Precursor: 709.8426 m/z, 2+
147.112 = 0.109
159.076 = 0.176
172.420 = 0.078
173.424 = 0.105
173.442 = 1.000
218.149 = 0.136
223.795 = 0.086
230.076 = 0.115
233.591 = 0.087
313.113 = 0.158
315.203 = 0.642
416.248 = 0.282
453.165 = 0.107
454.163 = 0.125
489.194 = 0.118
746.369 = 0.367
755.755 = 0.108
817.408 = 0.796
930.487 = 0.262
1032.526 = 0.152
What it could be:
1. SANDTIASQDTPAK | very strong
Mods: none; Formula: C57H95N17O25; Matched intensity: 60%; Order not shown by the fragments: S1-A2, N3-T5, S8-D10
Assigned peaks:
147.112 → y1
218.149 → y2
315.203 → y3
416.248 → y4
746.369 → y7
817.408 → y8
930.487 → y9
159.076 → b2
489.194 → b5
230.076 → internal-ND

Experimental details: The sample was sourced from Clostridioides difficile 630. Recorded for this sample: strain: 630; material: cell lysate; extract: RNA-bait pull-down eluate (streptavidin beads). Enzyme used for proteolysis: trypsin. The fragmentation method was HCD, and the measurements were made on Orbitrap Fusion.